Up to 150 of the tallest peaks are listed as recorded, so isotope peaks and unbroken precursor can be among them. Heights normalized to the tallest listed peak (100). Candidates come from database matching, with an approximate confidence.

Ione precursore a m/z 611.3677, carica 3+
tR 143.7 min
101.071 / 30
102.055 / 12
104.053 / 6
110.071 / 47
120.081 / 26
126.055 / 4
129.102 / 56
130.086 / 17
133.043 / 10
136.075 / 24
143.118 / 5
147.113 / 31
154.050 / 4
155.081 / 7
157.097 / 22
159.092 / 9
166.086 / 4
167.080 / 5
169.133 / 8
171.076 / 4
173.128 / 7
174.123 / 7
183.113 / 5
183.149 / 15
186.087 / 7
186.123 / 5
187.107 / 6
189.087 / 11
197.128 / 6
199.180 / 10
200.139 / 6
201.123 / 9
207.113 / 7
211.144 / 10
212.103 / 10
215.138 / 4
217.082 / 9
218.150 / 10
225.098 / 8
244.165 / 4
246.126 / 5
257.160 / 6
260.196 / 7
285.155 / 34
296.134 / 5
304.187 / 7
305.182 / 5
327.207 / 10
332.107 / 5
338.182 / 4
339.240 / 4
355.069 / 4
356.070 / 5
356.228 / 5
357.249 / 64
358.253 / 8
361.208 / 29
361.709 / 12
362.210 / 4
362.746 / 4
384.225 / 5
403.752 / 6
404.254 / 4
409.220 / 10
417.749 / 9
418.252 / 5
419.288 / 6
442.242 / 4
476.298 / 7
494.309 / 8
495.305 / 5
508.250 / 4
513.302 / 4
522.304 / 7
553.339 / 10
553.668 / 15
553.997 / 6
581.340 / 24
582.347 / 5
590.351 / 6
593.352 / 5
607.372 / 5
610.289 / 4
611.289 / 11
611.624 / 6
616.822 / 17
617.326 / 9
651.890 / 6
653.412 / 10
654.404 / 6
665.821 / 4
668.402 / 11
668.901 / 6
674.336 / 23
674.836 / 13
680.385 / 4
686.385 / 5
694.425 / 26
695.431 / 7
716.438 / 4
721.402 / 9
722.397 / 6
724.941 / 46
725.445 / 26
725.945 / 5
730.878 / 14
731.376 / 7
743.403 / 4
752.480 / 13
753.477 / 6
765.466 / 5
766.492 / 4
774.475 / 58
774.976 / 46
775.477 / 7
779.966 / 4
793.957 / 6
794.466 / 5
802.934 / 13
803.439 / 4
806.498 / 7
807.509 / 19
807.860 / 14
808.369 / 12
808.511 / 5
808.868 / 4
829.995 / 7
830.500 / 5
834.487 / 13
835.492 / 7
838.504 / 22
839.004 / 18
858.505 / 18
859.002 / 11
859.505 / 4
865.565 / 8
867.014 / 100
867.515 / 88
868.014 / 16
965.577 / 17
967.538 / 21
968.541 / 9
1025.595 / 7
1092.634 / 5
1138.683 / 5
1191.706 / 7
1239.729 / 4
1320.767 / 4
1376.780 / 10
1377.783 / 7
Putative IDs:
1) VGQVIRVIC[+57.0215]ILSHPIK | 99%
Modifications: carbamidomethylation on C9; Elemental formula: C83H146N24O20S; Theoretical neutral mass: 1831.0866 Da; Error: -2.9 ppm; Share of listed intensity explained: 62%; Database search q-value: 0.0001; Source protein: Rab GDP dissociation inhibitor beta (GDI2, P50395); Residues: 294-309; Order taken from the database: none
Fragment ions: 101.071 -> immonium Q | 110.071 -> immonium H | 129.102 -> a2 | 130.086 -> y1-NH3 | 133.043 -> immonium C(cam) | 147.113 -> y1 | 157.097 -> b2 | 173.128 -> internal LS-CO | 183.113 -> internal LS-H2O | 183.149 -> internal PI-CO | 186.087 -> internal GQ | 201.123 -> internal LS | 211.144 -> internal PI | 225.098 -> internal SH | 257.160 -> a3 | 260.196 -> y2 | 285.155 -> b3 | 327.207 -> b6++ | 338.182 -> internal LSH | 339.240 -> y3-H2O | 356.228 -> a4 | 357.249 -> y3 | 358.253 -> y3 iso1 | 384.225 -> b4 | 476.298 -> y4-H2O | 494.309 -> y4 | 513.302 -> b9++ | 581.340 -> y5 | 582.347 -> y5 iso1 | 590.351 -> y10++ | 653.412 -> b6 | 668.402 -> y11++ | 668.901 -> y11++ iso1 | 694.425 -> y6 | 695.431 -> y6 iso1 | 724.941 -> y12++ | 725.445 -> y12++ iso1 | 725.945 -> y12++ iso2 | 752.480 -> b7 | 753.477 -> b7 iso1 | 765.466 -> y13-H2O++ | 774.475 -> y13++ | 774.976 -> y13++ iso1 | 775.477 -> y13++ iso2 | 807.509 -> y7 | 808.511 -> y7 iso1 | 829.995 -> y14-NH3++ | 830.500 -> y14-NH3++ iso1 | 834.487 -> b15-H2O++ | 838.504 -> y14++ | 839.004 -> y14++ iso1 | 858.505 -> y15-NH3++ | 859.002 -> y15-NH3++ iso1 | 859.505 -> y15-NH3++ iso2 | 865.565 -> b8 | 867.014 -> y15++ | 867.515 -> y15++ iso1 | 868.014 -> y15++ iso2 | 967.538 -> y8 | 968.541 -> y8 iso1 | 1025.595 -> b9 | 1138.683 -> b10

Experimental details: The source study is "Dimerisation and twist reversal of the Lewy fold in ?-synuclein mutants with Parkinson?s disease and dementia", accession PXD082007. Source species: Homo sapiens. Sample conditions: material: brain; extract: sarkosyl-insoluble fraction; method: label-free LC-MS/MS, Q Exactive Plus. Proteolytic enzyme: trypsin. For these spectra the fragmentation method was HCD.